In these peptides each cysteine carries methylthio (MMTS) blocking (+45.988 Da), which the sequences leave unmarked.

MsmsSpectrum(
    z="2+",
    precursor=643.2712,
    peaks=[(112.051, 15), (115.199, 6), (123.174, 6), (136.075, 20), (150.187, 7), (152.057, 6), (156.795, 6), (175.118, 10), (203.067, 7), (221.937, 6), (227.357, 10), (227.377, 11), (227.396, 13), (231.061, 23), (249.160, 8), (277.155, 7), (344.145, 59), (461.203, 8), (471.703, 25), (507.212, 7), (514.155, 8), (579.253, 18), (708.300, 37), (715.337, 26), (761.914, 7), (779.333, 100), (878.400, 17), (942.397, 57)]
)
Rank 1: DDLYAEQM[+15.9949]ER 99%
Modified residues: oxidation on M8
Formula: C52H80N14O22S
Theoretical neutral mass: 1284.5292 Da
Precursor error: -1.1 ppm
Intensity explained: 80%
Species: Homo sapiens
Measured neutral mass: 1284.528 Da
Residues the ladder does not order: Q7-E9
Ion assignments: 175.12 y1, 579.25 y4, 708.30 y5, 779.33 y6, 942.40 y7, 471.70 y7(2+), 231.06 b2, 344.15 b3, 507.21 b4, 715.34 y6-64, 878.40 y7-64, 203.07 a2, 249.16 int(LY-28), 277.16 int(LY), 136.08 imm Y

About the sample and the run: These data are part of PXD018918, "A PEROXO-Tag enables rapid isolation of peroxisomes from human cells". The sample is from Homo sapiens. Recorded for this sample: strain: HEK293T; material: whole-cell lysate; extract: none (whole-cell digest); pool: Control-PEROXO and HA-PEROXO cells combined, high pH fractionated. Protease: trypsin. Acquired on Q Exactive HF-X.